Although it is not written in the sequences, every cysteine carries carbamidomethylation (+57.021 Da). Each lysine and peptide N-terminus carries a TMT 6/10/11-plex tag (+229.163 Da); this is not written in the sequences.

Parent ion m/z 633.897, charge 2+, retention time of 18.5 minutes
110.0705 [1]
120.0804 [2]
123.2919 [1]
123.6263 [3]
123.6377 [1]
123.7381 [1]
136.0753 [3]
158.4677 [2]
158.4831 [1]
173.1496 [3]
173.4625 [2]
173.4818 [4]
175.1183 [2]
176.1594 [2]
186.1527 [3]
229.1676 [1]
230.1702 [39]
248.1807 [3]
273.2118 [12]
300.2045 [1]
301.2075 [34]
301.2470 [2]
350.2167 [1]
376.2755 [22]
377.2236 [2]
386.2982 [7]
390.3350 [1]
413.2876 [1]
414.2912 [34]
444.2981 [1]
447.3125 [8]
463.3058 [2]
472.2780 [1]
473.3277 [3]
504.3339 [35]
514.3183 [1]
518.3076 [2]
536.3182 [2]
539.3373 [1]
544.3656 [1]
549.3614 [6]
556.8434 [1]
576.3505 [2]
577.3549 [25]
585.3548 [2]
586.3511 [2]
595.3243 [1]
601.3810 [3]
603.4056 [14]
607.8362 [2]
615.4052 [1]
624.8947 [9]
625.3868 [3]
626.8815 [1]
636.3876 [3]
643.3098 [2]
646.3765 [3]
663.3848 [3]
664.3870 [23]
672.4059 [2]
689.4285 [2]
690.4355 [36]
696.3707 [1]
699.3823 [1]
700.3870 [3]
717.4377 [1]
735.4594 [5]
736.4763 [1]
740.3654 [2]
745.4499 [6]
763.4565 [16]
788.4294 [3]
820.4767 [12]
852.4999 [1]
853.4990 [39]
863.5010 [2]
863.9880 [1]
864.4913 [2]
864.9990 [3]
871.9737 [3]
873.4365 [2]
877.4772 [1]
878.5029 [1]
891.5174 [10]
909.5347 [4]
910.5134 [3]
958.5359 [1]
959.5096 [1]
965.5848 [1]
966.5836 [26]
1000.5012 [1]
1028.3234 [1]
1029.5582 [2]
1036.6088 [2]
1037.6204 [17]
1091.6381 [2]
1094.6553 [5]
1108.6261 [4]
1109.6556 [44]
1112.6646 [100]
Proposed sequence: ALYSVGAK
Chance of being right: 0.99
Runners-up: nothing close
Mods: only the fixed ones
Chemical formula: C53[13C]8H101N11[15N]2O15
Calculated mass: 1265.7749 Da
Species: Chlamydomonas reinhardtii
Measured neutral mass: 1265.779 Da
Peptide ends: one end was not made by the enzyme
Stretches of unproven order: none
Fragment assignments:
| m/z | ion |
|---|---|
| 230.1702 | tag ion |
| 853.4990 | y6 |
| 690.4355 | y5 |
| 504.3339 | y3 |
| 301.2075 | b1 |
| 414.2912 | b2 |
| 966.5836 | y7 |
| 577.3549 | b3 |
| 664.3870 | b4 |
| 376.2755 | y1 |
| 763.4565 | b5 |
| 603.4056 | y4 |
| 820.4767 | b6 |
| 273.2118 | a1 |
| 891.5174 | b7 |
| 624.8947 | precursor-H2O++ |
| 447.3125 | y2 |
| 386.2982 | a2 |
| 745.4499 | b5-H2O |
| 549.3614 | a3 |
| 735.4594 | a5 |
| 646.3765 | b4-H2O |
| 625.3868 | precursor-NH3++ |
| 636.3876 | a4 |
| 136.0753 | Imm-Y |

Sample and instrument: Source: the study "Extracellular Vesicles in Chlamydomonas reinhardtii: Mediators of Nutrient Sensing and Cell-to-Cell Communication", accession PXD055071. The material is from Chlamydomonas reinhardtii. Cells grown in TAP or nitrogen-free TAP under continuous light at 25 °C; extracellular vesicles isolated from culture medium and proteins analysed by LC-MS/MS on an Orbitrap Fusion. Experimental condition: material: extracellular vesicles from culture medium. The protease here was trypsin. The instrument in this experiment was Orbitrap Fusion; ions were fragmented by HCD.